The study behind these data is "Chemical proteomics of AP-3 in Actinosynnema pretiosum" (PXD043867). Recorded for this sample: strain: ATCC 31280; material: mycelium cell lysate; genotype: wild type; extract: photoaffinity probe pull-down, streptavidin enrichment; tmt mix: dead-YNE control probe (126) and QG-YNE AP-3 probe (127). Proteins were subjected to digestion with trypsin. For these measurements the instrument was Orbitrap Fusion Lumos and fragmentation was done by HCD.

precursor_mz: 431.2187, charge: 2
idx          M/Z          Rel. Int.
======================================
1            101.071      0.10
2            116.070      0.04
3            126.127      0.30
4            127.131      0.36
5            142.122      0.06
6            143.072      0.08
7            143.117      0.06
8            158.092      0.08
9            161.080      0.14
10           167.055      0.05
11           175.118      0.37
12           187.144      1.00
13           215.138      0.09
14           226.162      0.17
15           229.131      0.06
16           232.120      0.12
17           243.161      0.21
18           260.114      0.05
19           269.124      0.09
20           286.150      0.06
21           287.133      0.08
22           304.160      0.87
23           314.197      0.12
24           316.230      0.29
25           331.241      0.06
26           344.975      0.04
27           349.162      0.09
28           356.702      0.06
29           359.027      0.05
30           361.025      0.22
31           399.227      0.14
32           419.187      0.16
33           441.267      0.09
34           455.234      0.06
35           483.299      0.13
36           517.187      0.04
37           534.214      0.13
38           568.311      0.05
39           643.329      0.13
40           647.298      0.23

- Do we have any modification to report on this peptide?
  No, none.

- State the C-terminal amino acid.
  Residue: arginine (R).

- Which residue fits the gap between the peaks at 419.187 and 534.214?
  The two peaks differ by 115.027; this matches aspartate (D), residue mass 115.027.

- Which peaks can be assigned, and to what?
    158.09 y1-NH3
  175.12 y1
  187.14 a2
  215.14 b2
  286.15 y2-H2O
  287.13 y2-NH3
  304.16 y2
  419.19 y3
  517.19 y4-NH3
  534.21 y4
  647.30 y5

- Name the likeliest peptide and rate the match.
  TLIDDER (prob. 0.99)

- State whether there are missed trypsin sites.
  Count: 0.

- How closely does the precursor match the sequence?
  The expected m/z is 431.2193, making the error -1.3 ppm.